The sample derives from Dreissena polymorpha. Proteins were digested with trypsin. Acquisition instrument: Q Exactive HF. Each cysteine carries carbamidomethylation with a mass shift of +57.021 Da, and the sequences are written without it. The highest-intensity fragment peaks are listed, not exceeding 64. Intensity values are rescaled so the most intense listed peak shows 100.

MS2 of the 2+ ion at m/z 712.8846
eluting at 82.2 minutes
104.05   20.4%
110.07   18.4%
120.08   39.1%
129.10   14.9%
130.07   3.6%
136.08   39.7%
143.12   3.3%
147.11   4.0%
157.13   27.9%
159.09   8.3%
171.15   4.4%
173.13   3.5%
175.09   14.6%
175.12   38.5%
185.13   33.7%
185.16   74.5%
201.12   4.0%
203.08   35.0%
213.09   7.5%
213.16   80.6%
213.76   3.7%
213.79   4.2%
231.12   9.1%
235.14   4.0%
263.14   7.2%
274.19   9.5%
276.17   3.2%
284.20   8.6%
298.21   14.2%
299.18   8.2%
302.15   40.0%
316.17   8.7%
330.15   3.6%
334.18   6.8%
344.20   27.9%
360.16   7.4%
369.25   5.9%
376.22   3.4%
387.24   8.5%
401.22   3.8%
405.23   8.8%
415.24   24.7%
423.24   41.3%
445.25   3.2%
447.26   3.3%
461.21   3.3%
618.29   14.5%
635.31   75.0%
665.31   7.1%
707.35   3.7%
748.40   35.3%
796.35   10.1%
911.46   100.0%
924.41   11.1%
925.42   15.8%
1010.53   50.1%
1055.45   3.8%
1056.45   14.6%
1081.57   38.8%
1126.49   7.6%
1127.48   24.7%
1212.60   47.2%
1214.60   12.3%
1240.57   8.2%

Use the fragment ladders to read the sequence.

The precursor m/z of 712.8846 at charge 2+ translates to a neutral mass of 1423.755 Da.

y series, read from the C-terminus, beginning at water plus a proton (19.018):
y1 175.12: +156.10 = R
y2 276.17: +101.05 = T
y3 423.24: +147.07 = F
y5 635.31: +212.07 = a gap (could be D + P, in either order)
y6 748.40: +113.09 = L/I
y7 911.46: +163.06 = Y
y8 1010.53: +99.07 = V
y9 1081.57: +71.04 = A
y10 1212.60: +131.03 = M
Interval from the last y ion to the full peptide (MH+): 212.16 = a gap (could be L/I + V, in either order)

From a start of one proton (1.007), the b ions read from the N-terminal end:
b2 213.16: +212.15 = a gap (could be L/I + V, in either order)
b3 344.20: +131.04 = M
b4 415.24: +71.04 = A

That gives [gap 212.15]MAVYL[gap 212.07]FTR; these steps do not settle the rest. I and L are not distinguished.

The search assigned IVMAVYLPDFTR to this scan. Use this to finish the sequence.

IV weighs 212.152, for the gap of 212.15.
PD weighs 212.080, for the gap of 212.07.
Calculated mass 1423.753 Da; observed 1423.755 Da.

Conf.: 0.99
Identified fragments: M immonium (104.05); F immonium (120.08); Y immonium (136.08); internal MA-CO (175.09); y1 (175.12); a2 (185.16); internal MA (203.08); internal PD (213.09); b2 (213.16); internal VM (231.12); internal VY-CO (235.14); internal VY (263.14); y2 (276.17); internal VMA (302.15); internal AVY (334.18); b3 (344.20); internal PDF (360.16); internal VYL (376.22); a4 (387.24); internal VMAV (401.22); y3-H2O (405.23); b4 (415.24); y3 (423.24); internal AVYL (447.26); y5-NH3 (618.29); y5 (635.31); y6 (748.40); y7 (911.46); y8 (1010.53); y9 (1081.57); y10 (1212.60)